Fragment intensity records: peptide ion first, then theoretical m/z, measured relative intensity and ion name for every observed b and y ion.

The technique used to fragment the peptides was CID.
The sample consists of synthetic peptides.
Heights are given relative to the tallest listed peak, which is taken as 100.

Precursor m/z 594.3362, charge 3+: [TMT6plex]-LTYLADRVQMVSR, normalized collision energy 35
175.119/5 y1
262.151/2 y2
310.663/1 y5^2
343.254/12 b1
360.197/1 y6^2
361.219/6 y3
438.248/100 y7^2
444.302/5 b2
492.260/12 y4
495.761/5 y8^2
531.811/30 b7^2
581.345/17 b8^2
587.822/46 y10^2
607.365/11 b3
620.318/20 y5
645.374/15 b9^2
669.353/9 y11^2
710.895/43 b10^2
719.387/42 y6
720.449/37 b4
760.429/32 b11^2
791.486/12 b5
803.945/36 b12^2
875.488/6 y7
906.513/27 b6
1061.552/1 y9

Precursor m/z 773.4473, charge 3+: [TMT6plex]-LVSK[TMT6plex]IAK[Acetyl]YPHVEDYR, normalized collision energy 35
338.182/30 y2
343.254/2 b1
442.323/2 b2
443.810/3 b4^2
453.209/1 y3
500.352/5 b5^2
529.355/1 b3
535.871/5 b6^2
620.923/20 b7^2
660.323/2 y10^2
681.320/2 y5
702.455/23 b8^2
716.865/3 y11^2
750.981/3 b9^2
818.379/2 y6
819.511/11 b10^2
869.045/4 b11^2
886.613/2 b4
915.432/11 y7
933.566/6 b12^2
939.010/1 y13^2
988.544/5 y14^2
991.080/100 b13^2
999.697/1 b5
1070.734/2 b6
1072.611/5 b14^2
1078.495/3 y8
1240.839/4 b7
1248.601/2 y9
1319.638/2 y10
1403.903/5 b8

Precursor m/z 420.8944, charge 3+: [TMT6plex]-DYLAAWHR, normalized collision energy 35
156.593/3 y2^2
175.119/13 y1
249.632/32 y3^2
285.151/52 y4^2
312.178/48 y2
320.669/42 y5^2
345.197/7 b1
377.211/30 y6^2
458.743/5 y7^2
498.257/100 y3
508.260/69 b2
543.782/17 b7^2
569.294/78 y4
621.345/84 b3
640.331/51 y5
692.382/75 b4
763.419/35 b5
949.498/4 b6

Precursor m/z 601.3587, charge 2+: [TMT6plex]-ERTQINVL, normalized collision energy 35
231.170/2 y2
359.213/4 b1
372.714/4 b4^2
429.256/4 b5^2
486.277/100 b6^2
515.314/3 b2
535.811/56 b7^2
616.362/1 b3
744.420/2 b4
843.505/4 y7
857.504/4 b5
971.547/9 b6
1070.616/1 b7

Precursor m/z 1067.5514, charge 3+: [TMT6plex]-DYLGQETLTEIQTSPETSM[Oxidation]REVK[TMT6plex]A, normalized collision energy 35
345.197/20 b1
508.260/40 b2
621.345/40 b3
806.425/40 b5
911.483/40 y14^2
935.467/60 b6
978.560/20 y6
1026.528/40 y16^2
1036.515/100 b7
1133.594/40 y18^2
1149.599/40 b8
1166.640/20 y8
1250.647/20 b9
1290.655/60 y21^2
1379.689/40 b10
1392.735/20 y10
1428.729/40 y23^2
1492.773/20 b11

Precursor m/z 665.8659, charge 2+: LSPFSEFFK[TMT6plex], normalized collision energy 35
376.276/11 y1
445.245/1 b4
523.344/14 y2
532.277/1 b5
565.808/100 y7^2
609.324/4 y8^2
670.413/4 y3
799.455/4 y4
808.388/4 b7
886.487/5 y5
955.456/4 b8
1130.608/1 y7

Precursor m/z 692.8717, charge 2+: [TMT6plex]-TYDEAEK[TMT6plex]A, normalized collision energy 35
331.218/9 b1
446.235/4 y6^2
447.313/26 y2
494.281/11 b2
527.766/1 y7^2
576.355/13 y3
609.308/100 b3
647.393/32 y4
648.348/82 b7^2
738.351/17 b4
776.435/72 y5
809.388/9 b5
891.462/14 y6
938.430/23 b6
1054.525/19 y7

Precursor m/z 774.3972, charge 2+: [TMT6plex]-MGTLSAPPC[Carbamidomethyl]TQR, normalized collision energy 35
303.178/3 y2
361.211/15 b1
404.225/3 y3
415.203/2 y7^2
418.232/10 b2
515.261/2 y9^2
519.280/32 b3
564.256/2 y4
565.785/3 y10^2
632.364/36 b4
661.309/16 y5
719.396/69 b5
758.361/100 y6
790.433/65 b6
829.398/30 y7
887.486/10 b7
916.431/52 y8
984.539/1 b8
1029.515/31 y9
1130.562/15 y10
1144.569/6 b9
1187.584/38 y11
1245.617/6 b10
1373.675/11 b11

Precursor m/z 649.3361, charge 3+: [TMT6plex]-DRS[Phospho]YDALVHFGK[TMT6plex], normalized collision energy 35
345.197/9 b1
359.216/29 y4^2
376.276/46 y1
408.750/7 y5^2
416.184/12 b4^2
433.297/40 y2
465.292/5 y6^2
473.697/19 b5^2
500.811/20 y7^2
501.298/16 b2
509.216/9 b6^2
558.324/6 y8^2
565.758/26 b7^2
580.366/100 y3
615.292/20 b8^2
639.856/55 y9^2
668.297/3 b3
683.821/27 b9^2
717.424/25 y4
723.355/3 y10^2
757.356/19 b10^2
785.866/8 b11^2
801.406/41 y11^2
816.493/6 y5
929.577/5 y6
946.387/7 b5
1000.614/5 y7
1130.508/2 b7
1229.577/5 b8